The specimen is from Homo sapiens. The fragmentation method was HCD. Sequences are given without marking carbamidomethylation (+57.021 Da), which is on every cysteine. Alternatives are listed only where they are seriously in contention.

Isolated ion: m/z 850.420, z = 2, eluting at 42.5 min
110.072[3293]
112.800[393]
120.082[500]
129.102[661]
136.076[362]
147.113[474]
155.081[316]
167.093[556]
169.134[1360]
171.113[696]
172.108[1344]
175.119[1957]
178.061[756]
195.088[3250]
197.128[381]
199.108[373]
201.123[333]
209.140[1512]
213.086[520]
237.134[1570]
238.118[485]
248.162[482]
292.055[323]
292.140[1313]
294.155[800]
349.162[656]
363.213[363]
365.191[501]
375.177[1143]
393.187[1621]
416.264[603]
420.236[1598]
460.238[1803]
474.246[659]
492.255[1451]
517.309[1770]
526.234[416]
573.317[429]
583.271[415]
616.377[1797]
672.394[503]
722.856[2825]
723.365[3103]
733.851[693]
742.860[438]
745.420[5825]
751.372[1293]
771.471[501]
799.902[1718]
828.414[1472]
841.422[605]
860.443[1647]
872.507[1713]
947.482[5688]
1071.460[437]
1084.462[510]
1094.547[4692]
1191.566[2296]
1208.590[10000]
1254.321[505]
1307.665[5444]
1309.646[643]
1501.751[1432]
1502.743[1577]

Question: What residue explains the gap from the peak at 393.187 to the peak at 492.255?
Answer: The spacing comes out at 99.068. That corresponds to valine (V), residue mass 99.068.

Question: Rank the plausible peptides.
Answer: TPGHVNFSDEVTAGLR (confident, 99%)

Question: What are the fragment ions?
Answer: 1208.59 is y11, 745.42 is y7, 947.48 is y9, 1307.67 is y12, 1094.55 is y10, 110.07 is imm. H, 195.09 is internal GH, 722.86 is y13(2+), 1191.57 is y11-17, 175.12 is y1, 616.38 is y6, 517.31 is y5, 799.90 is y15(2+), 860.44 is y8, 393.19 is b4, 1502.74 is y14 iso1, 237.13 is internal HV, 209.14 is internal HV-28, 492.26 is b5, 1501.75 is y14, 292.14 is internal PGH, 751.37 is y14(2+), 375.18 is b4-18, 294.16 is internal GHV, 171.11 is a2, 474.25 is y9(2+), 841.42 is parent-18(2+), 416.26 is y4, 167.09 is internal GH-28, 1084.46 is b10, 365.19 is a4, 120.08 is imm. F, 238.12 is b3-18, 742.86 is y14-17(2+), 583.27 is b11-18(2+), 199.11 is b2, 201.12 is internal VT, 155.08 is internal PG

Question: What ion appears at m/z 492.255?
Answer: The peak at m/z 492.255 belongs to b5, i.e. the first 5 residues (TPGHV), charge 1+.

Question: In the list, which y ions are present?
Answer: y1, y4, y5, y6, y7, y8, y9, y10, y11, y12, y13, y14 and y15.